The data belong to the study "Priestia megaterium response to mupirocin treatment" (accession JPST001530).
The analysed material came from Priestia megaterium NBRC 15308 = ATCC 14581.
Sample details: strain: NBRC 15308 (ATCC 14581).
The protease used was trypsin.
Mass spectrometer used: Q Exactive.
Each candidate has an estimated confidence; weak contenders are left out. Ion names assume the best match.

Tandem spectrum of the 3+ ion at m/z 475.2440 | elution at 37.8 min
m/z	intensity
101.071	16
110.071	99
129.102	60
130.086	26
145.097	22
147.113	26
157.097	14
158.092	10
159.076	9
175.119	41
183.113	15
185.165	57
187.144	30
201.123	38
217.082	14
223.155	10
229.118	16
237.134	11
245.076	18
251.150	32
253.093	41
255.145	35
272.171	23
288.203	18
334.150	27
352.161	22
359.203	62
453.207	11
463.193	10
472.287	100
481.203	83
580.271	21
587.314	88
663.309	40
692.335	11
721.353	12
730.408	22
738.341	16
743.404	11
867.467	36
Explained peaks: 472.287 = y4, 110.071 = H immonium, 587.314 = y5, 481.203 = b4, 359.203 = y3, 129.102 = GV-CO internal, 253.093 = b2, 175.119 = y1, 663.309 = b6-H2O, 201.123 = VT internal, 255.145 = y2-NH3, 334.150 = b3-H2O, 272.171 = y2, 352.161 = b3, 580.271 = b5, 229.118 = VE internal, 738.341 = b7, 183.113 = VT-H2O internal, 157.097 = GV internal, 453.207 = a4, 743.404 = y7, 158.092 = y1-NH3, 463.193 = b4-H2O, 159.076 = TG internal
Match: HDVEVTGVDISPR
Assignment confidence: confident
Modifications: none
Molecular formula: C60H98N18O22
Monoisotopic mass: 1422.7103 Da
Precursor error: -0.1 ppm
Matched intensity: 71%
Cleavages seen: 11 of 12
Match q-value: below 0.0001
Protein match: Nucleotide sugar dehydrogenase family protein (BG04_3410, A0A0B6ADF6)
Protein positions: 22-34
Organism: Priestia megaterium